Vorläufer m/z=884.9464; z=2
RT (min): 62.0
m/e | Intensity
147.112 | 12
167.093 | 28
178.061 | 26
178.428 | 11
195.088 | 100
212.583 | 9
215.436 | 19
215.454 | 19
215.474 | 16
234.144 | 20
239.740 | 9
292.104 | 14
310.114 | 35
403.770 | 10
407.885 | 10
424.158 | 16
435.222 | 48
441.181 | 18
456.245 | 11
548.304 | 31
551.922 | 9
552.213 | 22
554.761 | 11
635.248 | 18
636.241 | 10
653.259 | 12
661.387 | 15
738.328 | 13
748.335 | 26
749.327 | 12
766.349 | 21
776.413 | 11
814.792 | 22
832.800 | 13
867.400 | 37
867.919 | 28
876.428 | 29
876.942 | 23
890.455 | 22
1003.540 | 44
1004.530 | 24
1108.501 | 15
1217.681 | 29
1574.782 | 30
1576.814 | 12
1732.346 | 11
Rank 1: GHDNQTILNDILSNSK
How sure: firm
Modifications: none
Chemical formula: C73H121N23O28
Calculated mass: 1767.8751 Da
Bond coverage: 13 of 15
Source protein: MutS protein homolog 5 (MSH5, Q12175)
Organism: Saccharomyces cerevisiae
Residues whose order the peaks leave open: G1-H2, S13-N14
Annotation: 195.09 b2; 435.22 y4; 1003.54 y9; 310.11 b3; 548.30 y5; 1574.78 y14; 876.43 parent-NH3++; 1217.68 y11; 167.09 a2; 748.34 b7-H2O; 890.46 y8; 552.21 b5; 766.35 b7; 234.14 y2; 635.25 b6-H2O; 424.16 b4; 1108.50 b10; 661.39 y6; 292.10 b3-H2O; 147.11 y1; 749.33 b7-NH3; 653.26 b6; 456.25 int(ILND); 776.41 y7; 554.76 b10++; 636.24 b6-NH3

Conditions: Taxonomy: Saccharomyces cerevisiae. Experimental condition: strain: VBD2070; material: meiotic cells; genotype: ndt80 deletion, Exo1-TAP, inducible CDC5; treatment: CDC5 induction; time: 8 h 15 min in meiosis (1 h 15 min after CDC5 induction); medium: sporulation medium; extract: Exo1-TAP pull-down, excised gel band. Peptides were generated by digestion with trypsin. Run on Q Exactive HF-X, fragmented with HCD.